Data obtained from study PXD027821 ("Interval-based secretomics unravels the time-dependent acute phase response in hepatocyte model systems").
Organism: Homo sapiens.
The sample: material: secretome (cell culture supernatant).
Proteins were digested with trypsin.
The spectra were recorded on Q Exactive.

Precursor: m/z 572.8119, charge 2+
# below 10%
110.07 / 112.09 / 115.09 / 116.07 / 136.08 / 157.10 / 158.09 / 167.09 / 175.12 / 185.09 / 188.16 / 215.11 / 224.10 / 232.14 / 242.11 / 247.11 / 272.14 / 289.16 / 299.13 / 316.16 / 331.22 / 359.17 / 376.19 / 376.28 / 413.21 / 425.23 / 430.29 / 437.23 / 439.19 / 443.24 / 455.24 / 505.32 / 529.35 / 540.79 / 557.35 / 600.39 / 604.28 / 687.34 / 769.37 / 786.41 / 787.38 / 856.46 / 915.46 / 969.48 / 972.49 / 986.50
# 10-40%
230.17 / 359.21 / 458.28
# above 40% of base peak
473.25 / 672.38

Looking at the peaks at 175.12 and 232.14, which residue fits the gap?
The observed gap, 57.02, agrees with the residue mass of glycine (G), 57.02.

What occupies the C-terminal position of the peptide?
R, arginine.

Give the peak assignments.
175.12 y1
232.14 y2
289.16 y3
376.19 y4
473.25 y5
687.34 y7
786.41 y8
359.21 b1
458.28 b2
557.35 b3
672.38 b4
856.46 b6
158.09 y1-NH3
215.11 y2-NH3
272.14 y3-NH3
359.17 y4-NH3
455.24 y5-H2O
331.22 a1
430.29 a2
529.35 a3
185.09 internal PS
224.10 internal PSG-H2O
242.11 internal PSG
299.13 internal PSGG
112.09 immonium R-NH3
230.17 whole tag

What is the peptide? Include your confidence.
(tmt)-EVVDPSGGR (high, 99%)

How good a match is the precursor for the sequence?
Theoretical m/z = 572.8116, thus error = +0.5 ppm.

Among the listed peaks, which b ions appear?
b1, b2, b3, b4 and b6.

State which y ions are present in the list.
y1, y2, y3, y4, y5, y7 and y8.